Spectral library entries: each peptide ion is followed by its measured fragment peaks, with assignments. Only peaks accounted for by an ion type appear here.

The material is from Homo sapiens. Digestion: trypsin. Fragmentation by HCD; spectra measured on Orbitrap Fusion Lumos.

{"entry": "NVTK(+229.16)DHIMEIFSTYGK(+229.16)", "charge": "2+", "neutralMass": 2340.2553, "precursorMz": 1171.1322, "msms": [[186.124, 0.070, "a2"], [230.169, 0.800, "intact tag"], [376.276, 0.230, "y1"], [433.297, 0.513, "y2"], [574.341, 0.105, "internal TK(+229.16)D"], [596.361, 0.382, "y3"], [644.430, 0.065, "a4"], [649.343, 0.074, "b9++"], [672.423, 0.170, "b4"], [697.410, 0.226, "y4"], [784.440, 0.433, "y5"], [787.451, 1.000, "b5"], [896.516, 0.242, "a6"], [924.509, 0.575, "b6"], [931.508, 0.486, "y6"], [1037.592, 0.289, "b7"], [1044.588, 0.249, "y7"], [1162.133, 0.140, "precursor-H2O++"], [1162.629, 0.419, "precursor-NH3++"], [1168.632, 0.179, "b8"], [1173.637, 0.154, "y8"], [1174.640, 0.161, "y8 isotope"], [1297.677, 0.250, "b9"], [1298.672, 0.258, "b9 isotope"], [1304.673, 0.351, "y9"], [1410.766, 0.095, "b10"], [1417.762, 0.097, "y10"], [1418.761, 0.168, "y10 isotope"], [1554.813, 0.171, "y11"], [1555.811, 0.291, "y11 isotope"], [1557.828, 0.070, "b11"]]}
Estimated confidence: secure, 99%